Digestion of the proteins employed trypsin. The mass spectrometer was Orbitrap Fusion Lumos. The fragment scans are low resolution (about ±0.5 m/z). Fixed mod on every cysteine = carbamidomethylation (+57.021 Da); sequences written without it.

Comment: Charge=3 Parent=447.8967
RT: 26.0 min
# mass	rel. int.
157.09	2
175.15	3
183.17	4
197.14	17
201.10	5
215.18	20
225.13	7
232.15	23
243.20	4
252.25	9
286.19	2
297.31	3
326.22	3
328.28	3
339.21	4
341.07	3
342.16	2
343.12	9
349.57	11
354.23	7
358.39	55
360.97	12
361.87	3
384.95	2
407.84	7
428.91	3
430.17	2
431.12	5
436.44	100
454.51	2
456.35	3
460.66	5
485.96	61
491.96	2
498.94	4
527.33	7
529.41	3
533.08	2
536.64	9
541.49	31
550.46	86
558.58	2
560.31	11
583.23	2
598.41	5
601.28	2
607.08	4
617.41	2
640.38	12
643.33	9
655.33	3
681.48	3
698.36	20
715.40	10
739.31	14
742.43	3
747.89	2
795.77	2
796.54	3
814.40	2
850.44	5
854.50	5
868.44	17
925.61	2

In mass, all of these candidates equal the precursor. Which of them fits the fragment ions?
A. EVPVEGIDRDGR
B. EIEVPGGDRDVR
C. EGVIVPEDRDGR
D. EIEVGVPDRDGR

D, EIEVGVPDRDGR. Matches among the b and y ions: 5 for A, 6 for B, 5 for C and 12 for D.

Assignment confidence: high, 99%
Interpreted peaks:
175.15  y1 +R
232.15  y2 +G
252.25  y4(2+) +RD
715.40  y6 +PD
358.39  y6(2+)
814.40  y7 +V
407.84  y7(2+)
436.44  y8(2+) +G
485.96  y9(2+) +V
550.46  y10(2+) +E
607.08  y11(2+) +I
243.20  b2 +EI
698.36  y6-NH3
541.49  y10-H2O(2+)
225.13  b2-H2O
215.18  a2 or y2-NH3
349.57  y6-H2O(2+) or y6-NH3(2+)